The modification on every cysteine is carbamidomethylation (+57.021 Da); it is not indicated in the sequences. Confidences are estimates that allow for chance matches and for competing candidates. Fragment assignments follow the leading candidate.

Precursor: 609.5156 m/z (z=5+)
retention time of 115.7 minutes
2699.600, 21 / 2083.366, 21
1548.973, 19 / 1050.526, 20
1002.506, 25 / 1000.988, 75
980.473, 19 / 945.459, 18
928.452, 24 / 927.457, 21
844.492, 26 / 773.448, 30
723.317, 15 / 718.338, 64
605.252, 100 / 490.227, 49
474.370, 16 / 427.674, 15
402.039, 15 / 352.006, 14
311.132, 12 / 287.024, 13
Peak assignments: 490.227 y4 | 605.252 y5 | 718.338 y6 | 1000.988 b17^2 | 1050.526 b18^2 | 927.457 b16-18^2
Top hit: LIDHLHNCPSFHLSSIEVLILDEADR
Certainty: 0.60

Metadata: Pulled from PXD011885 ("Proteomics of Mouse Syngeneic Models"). The sample originates from Mus musculus. Sample conditions: strain: F9; tumor type: teratocarcinoma; extract: membrane-enriched fraction. Proteins were digested with trypsin. Data were collected with HCD fragmentation on Q Exactive.